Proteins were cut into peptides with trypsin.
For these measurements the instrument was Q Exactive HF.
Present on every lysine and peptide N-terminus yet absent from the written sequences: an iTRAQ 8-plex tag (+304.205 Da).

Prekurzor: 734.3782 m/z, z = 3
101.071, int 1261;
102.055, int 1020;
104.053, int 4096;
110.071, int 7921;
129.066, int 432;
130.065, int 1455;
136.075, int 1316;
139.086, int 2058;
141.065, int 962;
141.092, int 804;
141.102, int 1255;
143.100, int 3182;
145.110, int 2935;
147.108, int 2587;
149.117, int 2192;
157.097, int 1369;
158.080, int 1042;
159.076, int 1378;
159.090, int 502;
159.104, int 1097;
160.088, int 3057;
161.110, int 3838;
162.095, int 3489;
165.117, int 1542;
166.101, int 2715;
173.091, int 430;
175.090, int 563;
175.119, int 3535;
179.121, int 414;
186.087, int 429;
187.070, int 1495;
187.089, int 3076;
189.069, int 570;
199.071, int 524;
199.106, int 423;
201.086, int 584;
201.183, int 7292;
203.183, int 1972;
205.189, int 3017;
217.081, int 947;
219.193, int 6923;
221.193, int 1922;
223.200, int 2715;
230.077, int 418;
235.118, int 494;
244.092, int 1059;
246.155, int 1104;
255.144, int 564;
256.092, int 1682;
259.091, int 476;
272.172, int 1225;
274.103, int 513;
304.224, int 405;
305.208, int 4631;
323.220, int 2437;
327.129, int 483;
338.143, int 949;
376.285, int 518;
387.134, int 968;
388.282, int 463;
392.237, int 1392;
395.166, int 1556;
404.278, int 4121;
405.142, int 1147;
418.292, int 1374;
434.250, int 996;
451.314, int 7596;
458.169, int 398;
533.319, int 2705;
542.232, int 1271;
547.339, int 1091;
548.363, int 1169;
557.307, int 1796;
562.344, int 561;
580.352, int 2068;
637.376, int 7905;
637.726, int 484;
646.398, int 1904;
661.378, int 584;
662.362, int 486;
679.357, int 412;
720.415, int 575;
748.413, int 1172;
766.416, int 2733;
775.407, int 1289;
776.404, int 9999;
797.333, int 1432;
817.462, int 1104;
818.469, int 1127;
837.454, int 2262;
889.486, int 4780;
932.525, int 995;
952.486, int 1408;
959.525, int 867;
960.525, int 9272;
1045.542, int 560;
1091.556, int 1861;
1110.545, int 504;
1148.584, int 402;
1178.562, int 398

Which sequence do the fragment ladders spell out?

Precursor m/z 734.3782, charge 3+, neutral mass 2200.113 Da.

Reading from the C-terminal end, the y series starts at water plus a proton (19.018):
y1 451.314: +432.296 = K(+304.21)
y2 580.352: +129.038 = E
y3 637.376: +57.024 = G
y4 766.416: +129.040 = E
y5 837.454: +71.038 = A
y6 952.486: +115.032 = D
y8 1110.545: +158.059 = perhaps A + S, or G + T (order unknown)
Remainder from the last y ion to MH+: 1090.58 = an open gap

Take a proton (1.007) as the start and read the b series from the N-terminus:
b1 404.278: +403.271 = V with the terminal +304.21
b2 533.319: +129.041 = E
b3 661.378: +128.059 = Q
b4 776.404: +115.026 = D
b5 889.486: +113.082 = L/I
b6 960.525: +71.039 = A
b7 1091.556: +131.031 = M
b8 1148.584: +57.028 = G

From b 1148.584, y 952.486 and the neutral mass: 101.06 = T

For the matched peptide, VEQDLAMGTDAEGEK, the calculated mass is 2200.114 Da. Note that the steps do not separate L from I.

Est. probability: 99%
Marked peaks:
451.314: y1 +K
580.352: y2 +E
637.376: y3 +G
766.416: y4 +E
837.454: y5 +A
952.486: y6 +D
1110.545: y8 +GT
404.278: b1 +V
533.319: b2 +E
661.378: b3 +Q
776.404: b4 +D
889.486: b5 +L
960.525: b6 +A
1091.556: b7 +M
1148.584: b8 +G
562.344: y2-H2O
748.413: y4-H2O
376.285: a1
932.525: a6
256.092: GTD-H2O internal
274.103: GTD internal
405.142: MGTD internal
101.071: Imm-Q
102.055: Imm-E
104.053: Imm-M
305.208: cleaved tag